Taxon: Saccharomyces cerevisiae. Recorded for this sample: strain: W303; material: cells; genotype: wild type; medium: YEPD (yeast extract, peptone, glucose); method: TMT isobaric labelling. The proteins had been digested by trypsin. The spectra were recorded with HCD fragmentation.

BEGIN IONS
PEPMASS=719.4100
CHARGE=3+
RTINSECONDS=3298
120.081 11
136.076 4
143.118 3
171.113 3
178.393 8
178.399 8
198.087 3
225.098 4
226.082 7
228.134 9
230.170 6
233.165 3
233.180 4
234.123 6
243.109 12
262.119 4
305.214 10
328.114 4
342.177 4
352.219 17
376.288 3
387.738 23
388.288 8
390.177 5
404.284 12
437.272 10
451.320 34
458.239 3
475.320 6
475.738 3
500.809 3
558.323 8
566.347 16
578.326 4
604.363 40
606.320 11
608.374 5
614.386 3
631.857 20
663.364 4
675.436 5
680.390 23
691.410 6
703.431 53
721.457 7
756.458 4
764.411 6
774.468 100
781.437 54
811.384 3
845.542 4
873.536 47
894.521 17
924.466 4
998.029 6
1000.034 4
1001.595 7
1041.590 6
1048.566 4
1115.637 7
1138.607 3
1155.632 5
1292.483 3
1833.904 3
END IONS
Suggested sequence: (tmtpro)-VAEVAVQNFITNDK(tmtpro) 0.99
Elemental formula: C84[13C]14H160N20[15N]4O29 | Monoisotopic mass: 2155.2134 Da | Matched intensity: 72% | Bonds covered: 13 of 13 | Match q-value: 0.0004 | Protein match: Eukaryotic peptide chain release factor subunit 1 (SUP45, P12385) | Protein positions: 202-215 | Species: Saccharomyces cerevisiae
Annotated peaks:
b5 774.468
y4 781.437
b4 703.431
b6 873.536
b3 604.363
y1 451.320
y3 680.390
y5 894.521
y2 566.347
internal QN 243.109
b1 404.284
immonium F 120.081
intact tag 305.214
internal VQ 228.134
b7 1001.595
b8 1115.637
b2 475.320
internal NF-CO 234.123
y6 1041.590
y4-NH3 764.411
y7 1155.632
internal QNF 390.177
a4 675.436
internal VQN 342.177
b5-H2O 756.458
internal NF 262.119
y7(2+) 578.326
a6 845.542
y3-NH3 663.364
internal VA-CO 143.118
a1 376.288
y7-NH3 1138.607
internal VA 171.113